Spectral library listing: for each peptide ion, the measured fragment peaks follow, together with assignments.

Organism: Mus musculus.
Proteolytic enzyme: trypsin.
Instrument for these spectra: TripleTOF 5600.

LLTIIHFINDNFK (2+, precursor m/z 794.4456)
	120.0926 = 10
	136.0707 = 14
	227.1858 = 14
	261.1739 = 15
	290.1180 = 10
	310.2150 = 29 <b3-H2O>
	314.1728 = 11
	328.2273 = 24 <b3>
	408.2155 = 19
	423.2869 = 33
	465.2833 = 10 <int. TIIH>
	466.2708 = 10
	492.2060 = 10
	517.7757 = 10
	518.2583 = 21
	523.2399 = 10
	548.2535 = 10
	560.3524 = 10
	628.3057 = 22
	636.3412 = 10
	637.2986 = 19 <y5>
	681.3732 = 10 <y11^2>
	681.8839 = 21
	692.3876 = 10
	750.3737 = 38 <y6>
	777.4059 = 19
	807.3853 = 10
	853.4641 = 10
	870.3711 = 10
	880.4072 = 14 <y7-NH3>
	897.4416 = 86 <y7>
	906.3887 = 11
	915.4097 = 10
	944.5078 = 10
	952.5951 = 24
	954.4377 = 10
	963.9506 = 10
	998.0959 = 10
	1019.4635 = 10
	1034.5004 = 100 <y8>
	1074.5485 = 10
	1145.1289 = 11
	1147.5825 = 19 <y9>
	1147.6218 = 11
	1148.5881 = 33
	1180.7034 = 21
	1188.6151 = 26
	1218.5326 = 10
	1259.7216 = 10
	1294.6957 = 10 <b11>
	1361.7384 = 15 <y11>
	1389.6746 = 14
	1442.7046 = 10
	1549.8998 = 10
	1571.8179 = 15
Est. probability: 99%

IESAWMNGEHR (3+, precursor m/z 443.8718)
	104.0516 = 14 <imm(M)>
	129.0938 = 27
	136.0833 = 17
	157.1174 = 18
	159.0900 = 47 <imm(W)>
	175.1189 = 17 <y1>
	187.1052 = 14
	201.1225 = 13
	204.1306 = 33
	215.1366 = 41 <a2>
	243.1354 = 33 <b2>
	271.1383 = 19
	303.1991 = 23
	312.1750 = 50 <y2>
	326.1714 = 14
	335.1718 = 34
	356.2077 = 17
	370.2046 = 14
	387.2498 = 20
	388.2917 = 20
	389.2422 = 14
	411.2049 = 17
	428.2206 = 33
	434.2156 = 24
	441.2154 = 30 <y3>
	451.2146 = 14
	468.2549 = 17
	488.2274 = 14
	495.2215 = 20
	498.2389 = 27 <y4>
	500.3667 = 14
	502.3556 = 20
	503.3142 = 74
	535.2786 = 61
	566.2625 = 14
	608.7755 = 20
	612.2838 = 64 <y5>
	616.4220 = 17
	648.3608 = 14
	652.3174 = 17
	663.3357 = 14
	681.3161 = 54
	689.3500 = 28
	713.3793 = 10
	725.3556 = 14
	726.2991 = 14 <y6-NH3>
	730.4453 = 30
	740.4182 = 7
	743.3199 = 100 <y6>
	770.4505 = 47
	787.4592 = 87
	788.4349 = 12
	798.4227 = 14
	815.4824 = 7
	832.4263 = 7
	869.4774 = 18
	904.4199 = 17
	929.3970 = 25
	929.4087 = 40 <y7>
	1001.6958 = 25
	1087.4833 = 80 <y9>
	1141.7520 = 15
	1143.6587 = 11
Est. probability: 99%

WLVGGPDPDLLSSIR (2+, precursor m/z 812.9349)
	159.0797 = 11
	187.1117 = 11
	255.1568 = 37
	272.1752 = 32 <a2>
	300.1617 = 16
	372.1548 = 11
	496.2466 = 11
	550.2259 = 11
	585.3284 = 11
	688.4332 = 45 <y6>
	803.4283 = 11
	897.7759 = 12
	900.5312 = 100 <y8>
	912.4149 = 11
	1038.2863 = 11
	1087.5057 = 12
	1112.6115 = 37 <y10>
	1129.5925 = 12
	1169.6241 = 26 <y11>
	1226.6490 = 100 <y12>
	1227.6259 = 11
	1267.6943 = 11
	1325.6879 = 84 <y13>
	1325.8083 = 11
	1438.8024 = 11 <y14>
	1537.7509 = 14
	1624.8770 = 80 <precursor>
	2194.1973 = 39
Est. probability: 99%